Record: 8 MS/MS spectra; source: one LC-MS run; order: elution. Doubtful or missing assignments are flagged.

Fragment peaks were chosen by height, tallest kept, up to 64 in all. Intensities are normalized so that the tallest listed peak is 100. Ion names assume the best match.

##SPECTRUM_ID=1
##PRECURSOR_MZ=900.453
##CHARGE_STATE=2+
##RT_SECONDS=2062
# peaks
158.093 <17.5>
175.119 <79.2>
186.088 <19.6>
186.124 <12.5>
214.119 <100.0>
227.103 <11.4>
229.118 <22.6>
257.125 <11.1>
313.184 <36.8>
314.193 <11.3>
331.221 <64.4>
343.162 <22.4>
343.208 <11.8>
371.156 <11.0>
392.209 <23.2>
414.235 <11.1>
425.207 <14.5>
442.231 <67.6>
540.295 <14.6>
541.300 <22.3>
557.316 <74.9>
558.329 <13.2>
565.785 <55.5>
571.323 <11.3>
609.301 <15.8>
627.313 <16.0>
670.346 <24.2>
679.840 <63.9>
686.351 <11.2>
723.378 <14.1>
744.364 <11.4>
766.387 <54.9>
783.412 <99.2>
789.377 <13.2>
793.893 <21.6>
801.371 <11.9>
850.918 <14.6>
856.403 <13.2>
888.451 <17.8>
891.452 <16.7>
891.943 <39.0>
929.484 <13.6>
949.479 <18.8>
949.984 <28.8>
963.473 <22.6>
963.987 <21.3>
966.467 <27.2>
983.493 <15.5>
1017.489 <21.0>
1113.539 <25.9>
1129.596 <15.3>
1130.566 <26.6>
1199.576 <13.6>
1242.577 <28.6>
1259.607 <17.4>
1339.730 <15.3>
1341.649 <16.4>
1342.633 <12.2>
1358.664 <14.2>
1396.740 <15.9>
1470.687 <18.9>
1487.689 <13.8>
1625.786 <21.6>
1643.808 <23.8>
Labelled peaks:
175.119 → y1 +R
331.221 → y2 +R
557.316 → y4 +PE
783.412 → y6 +PE
983.493 → y8 +AE
1130.566 → y9 +F
565.785 → y9²⁺
1259.607 → y10 +E
1358.664 → y11 +V
679.840 → y11²⁺
744.364 → y12²⁺ +E
793.893 → y13²⁺ +V
850.918 → y14²⁺ +N
214.119 → b2 +VN
313.184 → b3 +V
442.231 → b4 +E
541.300 → b5 +V
670.346 → b6 +E
888.451 → b8 +FA
1017.489 → b9 +E
1625.786 → b14
158.093 → y1-NH3
314.193 → y2-NH3
540.295 → y4-NH3
766.387 → y6-NH3
966.467 → y8-NH3
1113.539 → y9-NH3
1242.577 → y10-NH3
1341.649 → y11-NH3
1470.687 → y12-NH3
425.207 → b4-NH3
186.124 → a2
414.235 → a4
891.452 → precursor-H2O²⁺
891.943 → precursor-NH3²⁺
227.103 → internal EP
229.118 → internal VE
343.162 → internal NVE
609.301 → internal PEPER
Suggested sequence: VNVEVEFAEPEPERR (99%)

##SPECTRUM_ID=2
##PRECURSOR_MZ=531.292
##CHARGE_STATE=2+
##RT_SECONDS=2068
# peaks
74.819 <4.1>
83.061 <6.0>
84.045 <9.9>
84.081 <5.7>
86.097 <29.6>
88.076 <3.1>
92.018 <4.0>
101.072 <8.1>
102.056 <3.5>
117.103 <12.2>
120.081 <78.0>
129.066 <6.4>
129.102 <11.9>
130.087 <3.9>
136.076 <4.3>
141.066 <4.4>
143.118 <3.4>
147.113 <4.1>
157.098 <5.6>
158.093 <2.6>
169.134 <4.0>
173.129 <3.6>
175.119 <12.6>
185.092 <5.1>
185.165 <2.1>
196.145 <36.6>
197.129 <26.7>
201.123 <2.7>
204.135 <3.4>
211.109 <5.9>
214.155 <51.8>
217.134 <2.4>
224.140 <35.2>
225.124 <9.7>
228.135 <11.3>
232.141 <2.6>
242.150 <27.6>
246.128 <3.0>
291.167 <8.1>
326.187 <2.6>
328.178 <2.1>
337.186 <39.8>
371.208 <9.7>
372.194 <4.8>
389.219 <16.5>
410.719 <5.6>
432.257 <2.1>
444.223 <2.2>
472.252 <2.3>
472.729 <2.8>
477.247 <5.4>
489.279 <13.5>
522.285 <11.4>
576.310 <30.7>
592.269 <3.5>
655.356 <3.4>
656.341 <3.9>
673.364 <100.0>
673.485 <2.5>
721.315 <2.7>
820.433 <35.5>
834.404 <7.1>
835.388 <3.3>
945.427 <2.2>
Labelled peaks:
175.119 → y1 +R
432.257 → y4 +GSI
489.279 → y5 +G
576.310 → y6 +S
673.364 → y7 +P
337.186 → y7²⁺
820.433 → y8 +F
410.719 → y8²⁺
242.150 → b2 +QL
389.219 → b3 +F
158.093 → y1-NH3
472.252 → y5-NH3
655.356 → y7-H2O
656.341 → y7-NH3
328.178 → y7-H2O²⁺
224.140 → b2-H2O
225.124 → b2-NH3
371.208 → b3-H2O
372.194 → b3-NH3
101.072 → a1
214.155 → a2
522.285 → precursor-H2O²⁺
157.098 → internal PS-CO
173.129 → internal SI-CO
185.092 → internal PS
201.123 → internal SI
84.045 → immonium Q-NH3
86.097 → immonium L/I
120.081 → immonium F
Suggested sequence: QLFPSGGSIR (99%)
Probable second peptide in the scan: VQLEDWSGK (2+), giving y1 147.113, y2 204.135, b2 228.135, y3 291.167, y4 477.247, y5 592.269, y6 721.315, y7 834.404

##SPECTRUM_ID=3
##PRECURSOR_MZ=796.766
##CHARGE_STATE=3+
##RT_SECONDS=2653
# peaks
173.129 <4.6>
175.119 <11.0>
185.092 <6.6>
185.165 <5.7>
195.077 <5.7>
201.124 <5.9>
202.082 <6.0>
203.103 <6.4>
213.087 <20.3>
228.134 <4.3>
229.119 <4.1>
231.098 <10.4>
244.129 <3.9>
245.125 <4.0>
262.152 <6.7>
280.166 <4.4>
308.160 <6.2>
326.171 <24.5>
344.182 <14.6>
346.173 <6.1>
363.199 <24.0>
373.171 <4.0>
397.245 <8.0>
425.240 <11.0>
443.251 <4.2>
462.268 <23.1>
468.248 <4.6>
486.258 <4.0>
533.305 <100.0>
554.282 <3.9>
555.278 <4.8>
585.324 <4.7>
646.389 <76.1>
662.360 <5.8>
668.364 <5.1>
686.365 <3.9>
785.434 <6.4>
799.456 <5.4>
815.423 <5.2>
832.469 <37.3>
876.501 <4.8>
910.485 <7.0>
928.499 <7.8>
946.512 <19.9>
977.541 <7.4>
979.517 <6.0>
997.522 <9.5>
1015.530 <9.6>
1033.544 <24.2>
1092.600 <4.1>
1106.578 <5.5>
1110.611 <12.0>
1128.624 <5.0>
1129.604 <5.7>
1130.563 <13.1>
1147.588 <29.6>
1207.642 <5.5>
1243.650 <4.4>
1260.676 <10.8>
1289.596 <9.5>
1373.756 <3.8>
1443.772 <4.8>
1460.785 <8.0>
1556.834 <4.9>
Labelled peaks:
175.119 → y1 +R
262.152 → y2 +S
363.199 → y3 +T
462.268 → y4 +V
533.305 → y5 +A
646.389 → y6 +I
832.469 → y7 +W
946.512 → y8 +N
1033.544 → y9 +S
1147.588 → y10 +N
1260.676 → y11 +L
1373.756 → y12 +L
1460.785 → y13 +S
231.098 → b2 +ET
344.182 → b3 +L
443.251 → b4 +V
815.423 → b7 +EDK
928.499 → b8 +L
1015.530 → b9 +S
1128.624 → b10 +L
245.125 → y2-NH3
346.173 → y3-NH3
1130.563 → y10-NH3
1243.650 → y11-NH3
1443.772 → y13-NH3
213.087 → b2-H2O
326.171 → b3-H2O
425.240 → b4-H2O
554.282 → b5-H2O
910.485 → b8-H2O
997.522 → b9-H2O
1110.611 → b10-H2O
203.103 → a2
173.129 → internal LS-CO
201.124 → internal LS
202.082 → internal NS
228.134 → internal LN
229.119 → internal VE
244.129 → internal DK
373.171 → internal EDK
486.258 → internal EDKL
Suggested sequence: ETLVEDKLSLLNSNWIAVTSR (99%)

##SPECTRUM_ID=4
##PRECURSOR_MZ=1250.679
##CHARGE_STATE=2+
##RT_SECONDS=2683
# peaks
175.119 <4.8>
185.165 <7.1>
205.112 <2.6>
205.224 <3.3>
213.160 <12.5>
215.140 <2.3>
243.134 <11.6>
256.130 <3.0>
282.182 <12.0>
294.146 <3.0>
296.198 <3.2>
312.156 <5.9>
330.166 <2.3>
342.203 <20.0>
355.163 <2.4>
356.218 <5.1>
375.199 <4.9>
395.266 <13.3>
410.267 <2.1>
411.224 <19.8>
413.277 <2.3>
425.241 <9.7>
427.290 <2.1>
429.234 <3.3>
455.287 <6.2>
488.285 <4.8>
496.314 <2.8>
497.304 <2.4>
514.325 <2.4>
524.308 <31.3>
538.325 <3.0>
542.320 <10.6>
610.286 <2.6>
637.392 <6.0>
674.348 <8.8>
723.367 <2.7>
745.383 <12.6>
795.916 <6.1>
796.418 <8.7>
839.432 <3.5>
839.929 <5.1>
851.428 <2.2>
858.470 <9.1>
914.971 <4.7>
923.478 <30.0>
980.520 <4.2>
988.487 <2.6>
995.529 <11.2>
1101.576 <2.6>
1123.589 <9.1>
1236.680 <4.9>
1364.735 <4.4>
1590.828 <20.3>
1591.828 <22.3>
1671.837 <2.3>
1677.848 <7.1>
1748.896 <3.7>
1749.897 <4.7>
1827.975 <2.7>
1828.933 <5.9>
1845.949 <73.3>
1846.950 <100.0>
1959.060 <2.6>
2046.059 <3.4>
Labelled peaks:
175.119 → y1 +R
375.199 → y3 +AE
488.285 → y4 +I
674.348 → y6 +GE
745.383 → y7 +A
858.470 → y8 +L
995.529 → y9 +H
1123.589 → y10 +Q
1236.680 → y11 +I
1364.735 → y12 +Q
1590.828 → y14 +PE
795.916 → y14²⁺
1677.848 → y15 +S
839.432 → y15²⁺
1748.896 → y16 +A
1845.949 → y17 +P
923.478 → y17²⁺
2046.059 → y19 +SI
213.160 → b2 +VL
342.203 → b3 +E
455.287 → b4 +L
542.320 → b5 +S
1828.933 → y17-NH3
914.971 → y17-NH3²⁺
524.308 → b5-H2O
637.392 → b6-H2O
185.165 → a2
427.290 → a4
514.325 → a5
215.140 → internal LE-CO
243.134 → internal LE
256.130 → internal PAS
282.182 → internal IPA
312.156 → internal ELS-H2O
330.166 → internal ELS
355.163 → internal PEQ
356.218 → internal LEL
610.286 → internal PASPEQ
796.418 → y14²⁺ iso1
839.929 → y15²⁺ iso1
1591.828 → y14 iso1
1749.897 → y16 iso1
1846.950 → y17 iso1
Suggested sequence: VLELSIPASPEQIQHLAGEIAER (99%)

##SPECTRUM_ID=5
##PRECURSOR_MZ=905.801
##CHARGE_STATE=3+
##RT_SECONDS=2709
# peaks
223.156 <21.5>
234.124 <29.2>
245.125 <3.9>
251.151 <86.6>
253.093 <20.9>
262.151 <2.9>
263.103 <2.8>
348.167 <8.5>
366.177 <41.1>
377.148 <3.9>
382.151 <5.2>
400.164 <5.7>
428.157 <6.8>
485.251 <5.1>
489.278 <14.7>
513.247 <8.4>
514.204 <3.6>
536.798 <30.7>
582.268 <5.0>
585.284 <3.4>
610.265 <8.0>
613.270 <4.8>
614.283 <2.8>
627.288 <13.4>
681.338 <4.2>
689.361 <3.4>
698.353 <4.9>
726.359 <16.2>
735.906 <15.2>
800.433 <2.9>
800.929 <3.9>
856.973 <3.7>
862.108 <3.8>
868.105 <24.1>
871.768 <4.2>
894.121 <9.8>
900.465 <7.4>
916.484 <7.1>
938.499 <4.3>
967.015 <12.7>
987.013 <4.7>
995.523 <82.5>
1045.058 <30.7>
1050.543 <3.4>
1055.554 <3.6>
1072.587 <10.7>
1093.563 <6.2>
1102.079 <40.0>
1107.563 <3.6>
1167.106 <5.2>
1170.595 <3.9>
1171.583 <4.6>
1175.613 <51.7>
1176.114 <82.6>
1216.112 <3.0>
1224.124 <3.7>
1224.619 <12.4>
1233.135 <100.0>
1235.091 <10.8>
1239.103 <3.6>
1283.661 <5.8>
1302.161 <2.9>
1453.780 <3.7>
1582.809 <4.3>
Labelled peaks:
262.151 → y2 +SR
489.278 → y4 +NI
689.361 → y6 +AE
916.484 → y8 +NL
1072.587 → y9 +R
536.798 → y9²⁺
735.906 → y13²⁺
800.433 → y14²⁺ +E
856.973 → y15²⁺ +I
938.499 → y16²⁺ +Y
967.015 → y17²⁺ +G
995.523 → y18²⁺ +G
1045.058 → y19²⁺ +V
1102.079 → y20²⁺ +N
1175.613 → y21²⁺ +F
1233.135 → y22²⁺ +D
868.105 → y23³⁺ +H
251.151 → b2 +LH
366.177 → b3 +D
513.247 → b4 +F
627.288 → b5 +N
726.359 → b6 +V
900.465 → b16²⁺
245.125 → y2-NH3
1055.554 → y9-NH3
1170.595 → y10-NH3
1283.661 → y11-NH3
1453.780 → y13-NH3
1582.809 → y14-NH3
987.013 → y18-NH3²⁺
1093.563 → y20-NH3²⁺
1167.106 → y21-NH3²⁺
1224.124 → y22-H2O²⁺
1224.619 → y22-NH3²⁺
348.167 → b3-H2O
610.265 → b5-NH3
223.156 → a2
485.251 → a4
253.093 → internal HD
263.103 → internal DF
377.148 → internal DFN
400.164 → internal HDF
514.204 → internal HDFN
800.929 → y14²⁺ iso1
1176.114 → y21²⁺ iso1
Suggested sequence: LHDFNVGGYIEAVLDRNLAENISR (99%)

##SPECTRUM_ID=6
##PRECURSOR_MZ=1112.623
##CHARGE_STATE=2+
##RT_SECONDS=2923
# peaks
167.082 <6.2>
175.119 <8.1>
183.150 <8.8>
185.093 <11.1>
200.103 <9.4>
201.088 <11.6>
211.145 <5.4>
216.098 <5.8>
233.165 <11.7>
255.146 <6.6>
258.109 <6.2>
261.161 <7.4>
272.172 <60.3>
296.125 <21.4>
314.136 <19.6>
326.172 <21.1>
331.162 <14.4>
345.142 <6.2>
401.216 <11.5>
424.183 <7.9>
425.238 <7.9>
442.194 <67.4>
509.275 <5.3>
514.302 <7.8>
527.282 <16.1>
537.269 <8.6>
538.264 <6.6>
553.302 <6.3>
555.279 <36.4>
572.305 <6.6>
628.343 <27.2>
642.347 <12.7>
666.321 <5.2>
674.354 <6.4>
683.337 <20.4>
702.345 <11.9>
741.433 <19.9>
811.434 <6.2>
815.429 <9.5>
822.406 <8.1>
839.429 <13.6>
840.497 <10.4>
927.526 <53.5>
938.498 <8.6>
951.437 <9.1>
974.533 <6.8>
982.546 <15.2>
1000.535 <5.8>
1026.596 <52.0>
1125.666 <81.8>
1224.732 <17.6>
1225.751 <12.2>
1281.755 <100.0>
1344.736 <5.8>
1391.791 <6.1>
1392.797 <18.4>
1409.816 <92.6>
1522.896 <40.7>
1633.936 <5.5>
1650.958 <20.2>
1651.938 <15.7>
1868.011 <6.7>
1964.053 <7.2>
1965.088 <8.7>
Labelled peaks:
175.119 → y1 +R
272.172 → y2 +P
401.216 → y3 +E
514.302 → y4 +L
628.343 → y5 +N
741.433 → y6 +I
840.497 → y7 +V
927.526 → y8 +S
1026.596 → y9 +V
1125.666 → y10 +V
1224.732 → y11 +V
1281.755 → y12 +G
1409.816 → y13 +Q
1522.896 → y14 +I
1650.958 → y15 +Q
982.546 → y18²⁺ +PSE
261.161 → b2 +FL
702.345 → b6
815.429 → b7 +I
255.146 → y2-NH3
1392.797 → y13-NH3
1633.936 → y15-NH3
233.165 → a2
674.354 → a6
167.082 → internal PS-H2O
183.150 → internal LP-CO
185.093 → internal PS
211.145 → internal LP
258.109 → internal EQ
296.125 → internal PSE-H2O
314.136 → internal PSE
345.142 → internal SEQ
442.194 → internal PSEQ
555.279 → internal PSEQI
683.337 → internal PSEQIQ
Suggested sequence: FLPSEQIQGVVVSVINLEPR (99%)

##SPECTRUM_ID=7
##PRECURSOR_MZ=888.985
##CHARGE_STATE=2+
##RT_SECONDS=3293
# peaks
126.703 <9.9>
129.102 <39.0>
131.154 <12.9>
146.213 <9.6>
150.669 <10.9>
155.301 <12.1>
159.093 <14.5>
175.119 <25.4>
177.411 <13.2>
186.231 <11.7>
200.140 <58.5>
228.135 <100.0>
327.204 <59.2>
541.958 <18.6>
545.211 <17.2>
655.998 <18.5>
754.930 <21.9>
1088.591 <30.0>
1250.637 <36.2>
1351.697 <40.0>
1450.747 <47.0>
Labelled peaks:
1450.747 → y13
228.135 → b2 +NL
327.204 → b3 +V
1088.591 → b9
129.102 → y1-H2O
200.140 → a2
Suggested sequence: NLVLLDLC[+57.0215]FSSVTAPK (60%)

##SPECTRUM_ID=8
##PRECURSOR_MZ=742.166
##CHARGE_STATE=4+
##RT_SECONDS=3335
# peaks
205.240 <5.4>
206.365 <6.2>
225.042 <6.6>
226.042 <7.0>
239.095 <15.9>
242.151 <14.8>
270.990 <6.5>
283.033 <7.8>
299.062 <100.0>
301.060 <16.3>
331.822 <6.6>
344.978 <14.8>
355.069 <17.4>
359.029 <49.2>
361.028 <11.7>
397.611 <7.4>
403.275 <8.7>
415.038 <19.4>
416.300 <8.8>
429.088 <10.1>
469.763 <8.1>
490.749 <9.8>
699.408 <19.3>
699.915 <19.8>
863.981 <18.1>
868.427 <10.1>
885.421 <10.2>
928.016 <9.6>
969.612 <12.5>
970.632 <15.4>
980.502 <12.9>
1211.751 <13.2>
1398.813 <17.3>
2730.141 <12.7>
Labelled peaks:
416.300 → y3 +LKR
969.612 → y9
1211.751 → y11 +LE
699.408 → y13²⁺ +GE
863.981 → y16²⁺ +ETV
928.016 → y17²⁺ +Q
885.421 → b10
980.502 → b11-H2O
699.915 → y13²⁺ iso1
Suggested sequence: GTGPSEALATLLQETVGELEAAQALVLKR (90%)

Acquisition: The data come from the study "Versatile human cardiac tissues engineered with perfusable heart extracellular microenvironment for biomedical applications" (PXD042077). The origin of the sample is Sus scrofa domesticus. Decellularized porcine heart extracellular matrix (HEM) hydrogel, used as a scaffold for engineered human cardiac tissues, was profiled by bottom-up proteomics. The design tests reproducibility across production batches from one donor (A#1–A#3) and across different donor hearts (A, B, C). Porcine hearts decellularized and processed to ECM hydrogel; bottom-up proteomics digestion; LC-MS/MS on Q Exactive HF. Enzymatic digestion was performed using trypsin. The instrument was Q Exactive HF, and the fragmentation method was HCD.